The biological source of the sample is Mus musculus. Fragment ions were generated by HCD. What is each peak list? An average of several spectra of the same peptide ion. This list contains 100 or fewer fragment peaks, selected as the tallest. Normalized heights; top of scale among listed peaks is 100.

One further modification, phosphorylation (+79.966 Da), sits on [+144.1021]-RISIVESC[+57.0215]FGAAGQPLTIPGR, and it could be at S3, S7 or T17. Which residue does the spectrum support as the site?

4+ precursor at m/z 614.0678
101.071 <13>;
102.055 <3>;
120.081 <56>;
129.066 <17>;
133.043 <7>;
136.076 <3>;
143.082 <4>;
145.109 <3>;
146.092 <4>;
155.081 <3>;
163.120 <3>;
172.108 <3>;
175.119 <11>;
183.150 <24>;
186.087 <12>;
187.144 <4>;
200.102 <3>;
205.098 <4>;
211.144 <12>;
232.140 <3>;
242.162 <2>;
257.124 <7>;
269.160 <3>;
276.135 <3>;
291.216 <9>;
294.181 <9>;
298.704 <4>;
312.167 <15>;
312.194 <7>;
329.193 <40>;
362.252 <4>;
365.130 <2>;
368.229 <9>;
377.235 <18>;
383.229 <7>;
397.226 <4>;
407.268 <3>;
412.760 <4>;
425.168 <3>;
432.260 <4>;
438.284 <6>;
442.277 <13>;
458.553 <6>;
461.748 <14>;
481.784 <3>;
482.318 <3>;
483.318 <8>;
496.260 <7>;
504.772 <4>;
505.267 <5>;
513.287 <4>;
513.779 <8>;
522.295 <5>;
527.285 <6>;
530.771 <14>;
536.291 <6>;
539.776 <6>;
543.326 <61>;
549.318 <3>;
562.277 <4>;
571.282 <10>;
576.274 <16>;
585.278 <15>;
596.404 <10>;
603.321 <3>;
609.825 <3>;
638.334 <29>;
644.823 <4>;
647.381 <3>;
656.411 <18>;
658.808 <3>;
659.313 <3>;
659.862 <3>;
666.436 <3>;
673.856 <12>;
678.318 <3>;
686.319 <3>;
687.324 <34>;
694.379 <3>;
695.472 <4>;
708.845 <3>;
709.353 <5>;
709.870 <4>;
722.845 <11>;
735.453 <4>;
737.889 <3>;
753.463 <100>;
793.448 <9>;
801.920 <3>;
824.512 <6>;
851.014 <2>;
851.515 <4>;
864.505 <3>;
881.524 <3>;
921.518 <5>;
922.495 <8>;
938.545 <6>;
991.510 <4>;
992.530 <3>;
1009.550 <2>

The modified site is S3, giving [+144.1021]-RIS[+79.9663]IVESC[+57.0215]FGAAGQPLTIPGR. Agreement with b6++ at 461.748, b5 at 793.448 and b6 at 922.495 is found for S3 but not for S7. The fragment evidence, y5 at 543.326, b10++ at 687.324 and y7 at 753.463, agrees with S3 but not with T17.

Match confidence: 0.99
Explained peaks: 101.071 -> immonium Q; 102.055 -> immonium E; 120.081 -> immonium F; 129.066 -> int GA; 133.043 -> immonium C(cam); 143.082 -> int AA; 145.109 -> tag ion; 155.081 -> int PG; 175.119 -> y1; 183.150 -> int PL-CO; 186.087 -> int GQ; 200.102 -> int GAA; 205.098 -> int FG; 211.144 -> int PL; 232.140 -> y2; 242.162 -> b3-H3PO4++; 257.124 -> int AGQ; 276.135 -> int FGA; 294.181 -> int PLT-H2O; 298.704 -> b4-H3PO4++; 312.167 -> y3-NH3; 312.194 -> int PLT; 329.193 -> y3; 365.130 -> int C[+57.0215]FG; 368.229 -> y7-H2O++; 377.235 -> y7++; 397.226 -> b5++; 412.760 -> b6-H3PO4++; 432.260 -> y8-H2O++; 442.277 -> y4; 461.748 -> b6++; 483.318 -> b3-H3PO4; 496.260 -> b7-H2O++; 505.267 -> b7++; 536.291 -> b8-H3PO4++; 543.326 -> y5; 576.274 -> b8-H2O++; 585.278 -> b8++; 596.404 -> b4-H3PO4; 638.334 -> b10-H3PO4++; 656.411 -> y6; 658.808 -> b9++; 659.313 -> b9++ M+1; 673.856 -> b11-H3PO4++; 678.318 -> b10-H2O++; 687.324 -> b10++; 694.379 -> b4; 695.472 -> b5-H3PO4; 722.845 -> b11++; 735.453 -> y7-H2O; 737.889 -> b13-H3PO4++; 753.463 -> y7; 793.448 -> b5; 801.920 -> b14-H3PO4++; 824.512 -> b6-H3PO4; 864.505 -> y8-NH3; 881.524 -> y8; 921.518 -> y9-NH3; 922.495 -> b6; 938.545 -> y9; 991.510 -> b7-H2O; 992.530 -> b7-H2O M+1